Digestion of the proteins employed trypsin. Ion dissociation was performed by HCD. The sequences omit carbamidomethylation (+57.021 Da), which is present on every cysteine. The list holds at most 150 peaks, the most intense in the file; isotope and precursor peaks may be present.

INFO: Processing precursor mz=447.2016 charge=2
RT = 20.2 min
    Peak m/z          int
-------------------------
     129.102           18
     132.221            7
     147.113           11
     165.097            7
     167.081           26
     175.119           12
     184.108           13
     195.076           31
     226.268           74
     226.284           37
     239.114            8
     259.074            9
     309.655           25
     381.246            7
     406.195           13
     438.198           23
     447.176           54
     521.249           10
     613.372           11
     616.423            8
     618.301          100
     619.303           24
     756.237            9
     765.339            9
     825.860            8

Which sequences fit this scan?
{"QM[+15.9949]PSCVR": "98%"}

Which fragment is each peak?
| m/z | ion |
|---|---|
| 175.119 | y1 |
| 259.074 | b2-NH3 |
| 309.655 | y5(2+) |
| 438.198 | p-H2O(2+) |
| 521.249 | y4 |
| 618.301 | y5 |
| 619.303 | y5 13C |
| 765.339 | y6 |

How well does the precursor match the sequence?
The theoretical value, m/z 447.2020, yields a relative error of -1.0 ppm.

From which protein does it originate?
Ribosomal protein L15 (CHLRE_02g091100v5, A0A2K3E189, Chlamydomonas reinhardtii), residues 60 to 66.

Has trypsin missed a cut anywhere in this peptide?
No missed cleavages.